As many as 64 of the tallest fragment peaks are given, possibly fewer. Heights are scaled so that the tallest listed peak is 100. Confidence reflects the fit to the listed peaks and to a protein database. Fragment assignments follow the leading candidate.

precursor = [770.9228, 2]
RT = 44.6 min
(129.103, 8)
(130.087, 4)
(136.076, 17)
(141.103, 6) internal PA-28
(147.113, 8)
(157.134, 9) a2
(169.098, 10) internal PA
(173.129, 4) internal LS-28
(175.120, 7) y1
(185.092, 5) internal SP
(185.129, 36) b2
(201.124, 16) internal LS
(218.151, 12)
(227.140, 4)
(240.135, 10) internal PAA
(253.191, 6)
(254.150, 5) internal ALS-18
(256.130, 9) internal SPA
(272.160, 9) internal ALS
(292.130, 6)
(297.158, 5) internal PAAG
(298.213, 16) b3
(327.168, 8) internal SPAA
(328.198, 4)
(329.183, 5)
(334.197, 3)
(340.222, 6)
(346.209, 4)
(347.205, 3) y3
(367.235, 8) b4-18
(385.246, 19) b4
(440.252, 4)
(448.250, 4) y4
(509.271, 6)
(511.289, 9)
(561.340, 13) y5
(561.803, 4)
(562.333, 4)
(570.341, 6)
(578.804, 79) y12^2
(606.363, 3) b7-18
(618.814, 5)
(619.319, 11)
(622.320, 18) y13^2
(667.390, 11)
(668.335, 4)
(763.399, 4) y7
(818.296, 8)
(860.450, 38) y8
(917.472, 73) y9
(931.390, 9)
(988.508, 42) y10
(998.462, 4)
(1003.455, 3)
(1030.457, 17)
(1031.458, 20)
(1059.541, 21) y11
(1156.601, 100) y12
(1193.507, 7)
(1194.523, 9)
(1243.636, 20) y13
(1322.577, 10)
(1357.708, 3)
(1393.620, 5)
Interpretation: LALSPAAGPSDLTATR (confidence 0.99)
PTMs: none
Formula: C66H113N19O23
Calculated mass: 1539.8257 Da
Mass error: +3.5 ppm
Intensity explained: 71%
Taxon: Homo sapiens
Order not fixed by the main ion series: L1-A2, S10-D11, A14-T15

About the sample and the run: Species: Homo sapiens. The data were collected using HCD fragmentation.